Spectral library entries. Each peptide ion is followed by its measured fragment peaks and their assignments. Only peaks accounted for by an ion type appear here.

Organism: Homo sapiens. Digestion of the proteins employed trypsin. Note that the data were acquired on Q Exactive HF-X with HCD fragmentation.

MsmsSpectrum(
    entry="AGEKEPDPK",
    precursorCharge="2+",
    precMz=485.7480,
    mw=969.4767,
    peakList=[(129.07,3,"b2"),(129.10,39,"y1-H2O"),(130.09,5,"y1-NH3"),(147.11,19,"y1"),(187.07,2,"internal-GE"),(226.16,17,"y2-H2O"),(227.14,2,"y2-NH3"),(240.14,9,"internal-EK-H2O"),(244.17,100,"y2"),(258.11,3,"b3"),(258.15,4,"internal-EK"),(315.17,1,"internal-GEK"),(368.19,2,"b4-H2O"),(369.18,2,"b4-NH3"),(386.20,11,"b4"),(444.21,2,"internal-GEKE"),(456.25,3,"y4"),(470.23,7,"internal-KEPD"),(497.24,11,"b5-H2O"),(515.25,30,"b5"),(699.33,1,"a7"),(709.32,4,"b7-H2O"),(713.39,2,"y6"),(727.33,25,"b7")]
)
Chance of being right: 0.99

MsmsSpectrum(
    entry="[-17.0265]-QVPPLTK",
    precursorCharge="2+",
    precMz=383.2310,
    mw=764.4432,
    peakList=[(129.10,100,"y1-H2O"),(130.09,73,"y1-NH3"),(147.11,75,"y1"),(193.10,10,"b2-H2O"),(230.15,14,"y2-H2O"),(248.16,45,"y2"),(294.18,19,"internal-VPP"),(374.23,11,"precursor-H2O^2+"),(405.21,12,"b4"),(458.30,28,"y4"),(490.31,14,"a5"),(518.30,34,"b5"),(555.35,14,"y5"),(619.35,10,"b6")]
)
Chance of being right: 0.99